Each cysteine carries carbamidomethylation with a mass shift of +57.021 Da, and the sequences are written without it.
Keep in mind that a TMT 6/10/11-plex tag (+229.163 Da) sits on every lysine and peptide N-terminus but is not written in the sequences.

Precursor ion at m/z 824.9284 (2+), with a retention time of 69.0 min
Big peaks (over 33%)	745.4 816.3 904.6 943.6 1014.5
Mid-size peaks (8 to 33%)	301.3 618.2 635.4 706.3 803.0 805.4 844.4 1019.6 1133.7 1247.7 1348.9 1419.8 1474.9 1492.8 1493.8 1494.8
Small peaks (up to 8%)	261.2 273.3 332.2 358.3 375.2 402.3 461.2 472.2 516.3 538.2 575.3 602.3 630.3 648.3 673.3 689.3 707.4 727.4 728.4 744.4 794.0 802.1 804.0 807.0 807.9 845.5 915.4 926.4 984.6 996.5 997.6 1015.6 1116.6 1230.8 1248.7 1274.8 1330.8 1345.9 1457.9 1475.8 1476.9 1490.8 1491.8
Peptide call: ATNNDVVAPYAQ(deam)R (0.99)
Mods: deamidation on Q12
Calculated mass: 1647.8419 Da
Share of listed intensity explained: 80%
Source protein: Glutamate dehydrogenase (PAPYR_6291, A0ABQ8UHX7)
Protein's organism: Paratrimastix pyriformis
Neutral mass: 1647.842 Da
Order not fixed by the main ion series: P9-Y10
Assigned peaks:
a(1)	273.3
b(1)	301.3
y(3)-NH3	358.3
y(3)	375.2
b(2)	402.3
b(3)	516.3
b(4)	630.3
y(5)	635.4
y(6)	706.3
y(6) 13C	707.4
b(5)-H2O	727.4
b(5)-NH3	728.4
b(5)	745.4
y(7)	805.4
precursor-H2O++	816.3
b(6)	844.4
b(6) 13C	845.5
y(8)	904.6
b(7)	943.6
b(8)-NH3	997.6
b(8)	1014.5
b(8) 13C	1015.6
y(9)	1019.6
y(10)-NH3	1116.6
y(10)	1133.7
y(11)-NH3	1230.8
y(11)	1247.7
y(11) 13C	1248.7
b(10)	1274.8
y(12)-H2O	1330.8
b(11)	1345.9
y(12)	1348.9
b(12)	1474.9
b(12) 13C	1475.8

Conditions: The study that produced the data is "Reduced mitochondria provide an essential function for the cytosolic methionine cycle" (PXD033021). Sampled organism(s): Paratrimastix pyriformis. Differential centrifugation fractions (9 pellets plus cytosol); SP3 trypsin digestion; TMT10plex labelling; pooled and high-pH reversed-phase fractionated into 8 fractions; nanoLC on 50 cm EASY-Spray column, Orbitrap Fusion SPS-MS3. Conditions of this sample: material: cells; tmt channels: differential centrifugation subcellular fractions (LOPIT). The sample was digested using trypsin. These are CID spectra acquired on Orbitrap Fusion. Fragment m/z values are accurate only to about 0.5.